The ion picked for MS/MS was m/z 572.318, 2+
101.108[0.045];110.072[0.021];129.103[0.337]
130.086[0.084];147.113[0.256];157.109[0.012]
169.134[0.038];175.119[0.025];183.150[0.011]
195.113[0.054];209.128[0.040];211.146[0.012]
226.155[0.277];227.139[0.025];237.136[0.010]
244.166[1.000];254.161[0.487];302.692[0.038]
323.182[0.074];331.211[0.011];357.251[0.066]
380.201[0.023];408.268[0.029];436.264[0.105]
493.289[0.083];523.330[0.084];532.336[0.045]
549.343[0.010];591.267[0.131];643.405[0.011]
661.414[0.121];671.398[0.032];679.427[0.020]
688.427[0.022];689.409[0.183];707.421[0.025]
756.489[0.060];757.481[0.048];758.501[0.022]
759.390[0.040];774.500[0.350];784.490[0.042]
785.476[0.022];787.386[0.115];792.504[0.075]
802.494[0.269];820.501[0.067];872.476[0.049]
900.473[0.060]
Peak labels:
ion	m/z
imm K	101.11
y(1)-H2O+	129.10
y(1)-NH3+	130.09
y(1)+	147.11
LP-CO internal	183.15
LP internal	211.15
y(2)-H2O+	226.16
y(2)-NH3+	227.14
b(2)-NH3+	237.14
y(2)+	244.17
b(2)+	254.16
b(3)-H3PO4+	323.18
y(3)+	357.25
b(4)-H3PO4+	436.26
b(5)-H3PO4+	493.29
p-H3PO4++	523.33
b(5)+	591.27
b(7)-H3PO4+	689.41
a(7)+	759.39
b(7)+	787.39
y(8)-H3PO4+	792.50
b(8)-H3PO4+	802.49
a(8)+	872.48
b(8)+	900.47
Match: RPS[Phospho]LGPVLPK (high, 99%)
PTMs: phosphorylation on S3
Cleavages seen: 5 of 9
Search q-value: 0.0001
Species: Neurospora crassa
Precursor neutral mass: 1142.621 Da
Order taken from the database: R1-P2, S3-G5, P6-V7

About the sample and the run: The sample was sourced from Neurospora crassa. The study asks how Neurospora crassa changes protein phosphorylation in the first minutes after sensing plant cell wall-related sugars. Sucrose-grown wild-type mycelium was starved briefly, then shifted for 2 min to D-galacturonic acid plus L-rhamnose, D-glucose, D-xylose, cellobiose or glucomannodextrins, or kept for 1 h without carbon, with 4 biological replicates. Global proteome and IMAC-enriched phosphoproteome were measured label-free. Conditions of this sample: strain: FGSC 2489; genotype: wild type; medium: Vogel's salts, pre-grown on 2% sucrose; treatment: D-glucose; dose: 2 mM; time: 2 minute; extract: IMAC phosphopeptide enrichment. The digesting enzyme was trypsin. Instrument: Q Exactive.